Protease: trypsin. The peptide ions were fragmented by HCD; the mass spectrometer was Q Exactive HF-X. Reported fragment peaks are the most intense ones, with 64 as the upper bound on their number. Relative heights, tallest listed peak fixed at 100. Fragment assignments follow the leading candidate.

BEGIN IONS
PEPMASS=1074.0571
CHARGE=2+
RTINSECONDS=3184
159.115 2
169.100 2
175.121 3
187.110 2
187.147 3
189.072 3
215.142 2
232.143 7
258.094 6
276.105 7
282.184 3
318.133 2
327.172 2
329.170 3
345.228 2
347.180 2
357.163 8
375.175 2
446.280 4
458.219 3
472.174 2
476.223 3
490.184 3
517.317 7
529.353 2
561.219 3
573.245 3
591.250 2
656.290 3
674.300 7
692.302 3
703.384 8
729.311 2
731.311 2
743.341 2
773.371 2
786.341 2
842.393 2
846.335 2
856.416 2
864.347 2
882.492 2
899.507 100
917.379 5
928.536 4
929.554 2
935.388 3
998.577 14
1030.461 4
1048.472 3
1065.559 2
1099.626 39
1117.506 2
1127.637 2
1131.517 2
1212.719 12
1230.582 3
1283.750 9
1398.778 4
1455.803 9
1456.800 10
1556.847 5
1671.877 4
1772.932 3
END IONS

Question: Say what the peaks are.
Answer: y1+ +R = 175.121, y2+ +G = 232.143, y3+ +L = 345.228, y4+ +T = 446.280, y5+ +A = 517.317, y7+ +GE = 703.384, y9+ +PV = 899.507, y10+ +V = 998.577, y11+ +T = 1099.626, y12+ +I = 1212.719, y13+ +A = 1283.750, y14+ +D = 1398.778, y15+ +G = 1455.803, y16+ +T = 1556.847, y17+ +D = 1671.877, y18+ +T = 1772.932, b2+ +GM = 189.072, b3+ +S = 276.105, b4+ +V = 375.175, b5+ +T = 476.223, b6+ +D = 591.250, b7+ +T = 692.302, b9+ +GD = 864.347, b10+ +A = 935.388, b11+ +I = 1048.472, b3-H2O+ = 258.094, b4-H2O+ = 357.163, b6-H2O+ = 573.245, b8-H2O+ = 731.311, b9-H2O+ = 846.335, b10-H2O+ = 917.379, b11-H2O+ = 1030.461, b12-H2O+ = 1131.517, b13-H2O+ = 1230.582, a4+ = 347.180, internal SV-CO = 159.115, internal SV-H2O = 169.100, internal SV = 187.110, internal IT-CO = 187.147, internal IT = 215.142, internal TDT = 318.133, y15+ iso1 = 1456.800

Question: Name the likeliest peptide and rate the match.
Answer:
* GMSVTDTGDAITVPVGEATLGR, 90%

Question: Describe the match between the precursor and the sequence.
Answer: The calculated value is m/z 1074.0361, and the resulting error is +19.6 ppm.

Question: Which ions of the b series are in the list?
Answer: b2, b3, b4, b5, b6, b7, b9, b10 and b11.

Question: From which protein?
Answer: ATP synthase subunit beta (atpD, A0A9Q3SXF9, Leuconostoc gasicomitatum), residues 68 to 89.